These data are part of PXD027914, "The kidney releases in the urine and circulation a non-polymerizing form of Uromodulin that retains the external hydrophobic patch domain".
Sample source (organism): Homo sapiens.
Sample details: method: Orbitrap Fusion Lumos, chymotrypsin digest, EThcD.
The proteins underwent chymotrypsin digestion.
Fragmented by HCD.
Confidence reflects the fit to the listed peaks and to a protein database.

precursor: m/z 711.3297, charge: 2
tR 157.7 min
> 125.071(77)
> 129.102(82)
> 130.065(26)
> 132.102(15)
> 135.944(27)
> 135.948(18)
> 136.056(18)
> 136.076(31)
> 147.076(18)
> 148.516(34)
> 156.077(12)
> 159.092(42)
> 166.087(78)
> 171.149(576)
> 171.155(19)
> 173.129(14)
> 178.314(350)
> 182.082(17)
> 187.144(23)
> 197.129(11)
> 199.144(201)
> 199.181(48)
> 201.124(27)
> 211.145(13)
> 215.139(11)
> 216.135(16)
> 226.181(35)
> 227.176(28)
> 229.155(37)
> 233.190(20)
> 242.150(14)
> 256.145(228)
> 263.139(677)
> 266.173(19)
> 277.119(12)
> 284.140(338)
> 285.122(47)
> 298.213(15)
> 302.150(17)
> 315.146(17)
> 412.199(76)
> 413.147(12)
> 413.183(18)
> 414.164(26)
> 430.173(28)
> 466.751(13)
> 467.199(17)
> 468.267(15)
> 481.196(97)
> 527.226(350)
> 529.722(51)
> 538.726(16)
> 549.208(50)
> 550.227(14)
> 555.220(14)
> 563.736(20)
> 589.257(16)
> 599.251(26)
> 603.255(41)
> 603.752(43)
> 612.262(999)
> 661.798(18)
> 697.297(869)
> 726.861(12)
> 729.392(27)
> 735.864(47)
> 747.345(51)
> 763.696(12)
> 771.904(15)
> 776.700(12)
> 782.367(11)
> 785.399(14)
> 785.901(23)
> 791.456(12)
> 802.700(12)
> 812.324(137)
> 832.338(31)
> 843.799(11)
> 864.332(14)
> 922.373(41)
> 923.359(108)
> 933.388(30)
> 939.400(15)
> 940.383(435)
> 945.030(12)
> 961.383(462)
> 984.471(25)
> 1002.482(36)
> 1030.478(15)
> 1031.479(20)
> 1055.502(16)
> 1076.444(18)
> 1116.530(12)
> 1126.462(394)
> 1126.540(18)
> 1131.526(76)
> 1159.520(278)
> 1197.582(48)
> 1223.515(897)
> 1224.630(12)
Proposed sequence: VVPWQDPWEPF plus a sodium ion in place of a proton (+21.982 Da), site not determined
Confidence: 90%
Source protein: Beta-1,4-glucuronyltransferase 1 (B4GAT1, O43505)
Location: 318-328
Ion assignments: 166.087 -> y1+, 263.139 -> y2+, 414.164 -> y3+, 697.297 -> y5+, 812.324 -> y6+, 940.383 -> y7+, 1126.462 -> y8+, 1223.515 -> y9+, 199.144 -> b2+, 1159.520 -> b9+, 922.373 -> y7-H2O+, 923.359 -> y7-NH3+, 171.149 -> a2+, 1131.526 -> a9+, 197.129 -> int(VP), 256.145 -> int(PW-CO), 284.140 -> int(PW), 315.146 -> int(WQ), 412.199 -> int(PWQ), 430.173 -> int(WQD), 527.226 -> int(PWQD), 159.092 -> immonium W